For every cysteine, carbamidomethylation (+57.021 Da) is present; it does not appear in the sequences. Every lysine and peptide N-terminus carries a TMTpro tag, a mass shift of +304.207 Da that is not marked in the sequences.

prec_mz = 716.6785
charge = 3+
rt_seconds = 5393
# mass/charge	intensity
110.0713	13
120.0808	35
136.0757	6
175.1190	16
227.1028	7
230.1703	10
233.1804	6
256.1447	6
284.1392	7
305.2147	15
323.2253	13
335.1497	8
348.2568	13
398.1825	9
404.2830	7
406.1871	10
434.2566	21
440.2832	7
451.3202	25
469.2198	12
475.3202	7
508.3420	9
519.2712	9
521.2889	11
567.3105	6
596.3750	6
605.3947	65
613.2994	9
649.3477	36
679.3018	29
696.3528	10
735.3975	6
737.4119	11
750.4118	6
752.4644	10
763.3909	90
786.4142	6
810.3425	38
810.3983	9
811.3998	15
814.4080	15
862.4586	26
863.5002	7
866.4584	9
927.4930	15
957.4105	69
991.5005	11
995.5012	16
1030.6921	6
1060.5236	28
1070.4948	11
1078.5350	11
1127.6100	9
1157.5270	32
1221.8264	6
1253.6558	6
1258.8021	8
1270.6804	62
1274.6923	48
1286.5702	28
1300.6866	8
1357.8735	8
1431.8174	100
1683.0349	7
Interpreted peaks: imm. F = 120.0808; y1 = 175.1190; tag ion = 305.2147; y2 = 335.1497; y3 = 406.1871; b1 = 434.2566; y4 = 519.2712; b2 = 521.2889; b3 = 649.3477; y5 = 679.3018; a4 = 735.3975; b4 = 763.3909; y6 = 810.3425; b5 = 862.4586; y7 = 957.4105; b6 = 991.5005; b7-H2O = 1060.5236; y8 = 1070.4948; b7 = 1078.5350; y9 = 1157.5270; y10 = 1286.5702
Peptide call: ESQNVESIFMCLACR
Probability: 0.99
Monoisotopic mass: 2147.0134 Da; Share of listed intensity explained: 46%; Backbone bonds with an ion: 14 of 14; Protein's organism: Rattus norvegicus; Observed mass: 2147.014 Da

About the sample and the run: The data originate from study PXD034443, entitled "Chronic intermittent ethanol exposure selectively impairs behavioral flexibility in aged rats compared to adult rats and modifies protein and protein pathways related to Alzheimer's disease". Species sampled: Rattus norvegicus. Conditions of this sample: material: hippocampus; time: aged (70 weeks old at start); tmt mix: ethanol gavage and water gavage rats; fraction: 3. Proteolysis was carried out with trypsin. The instrument was Q Exactive HF.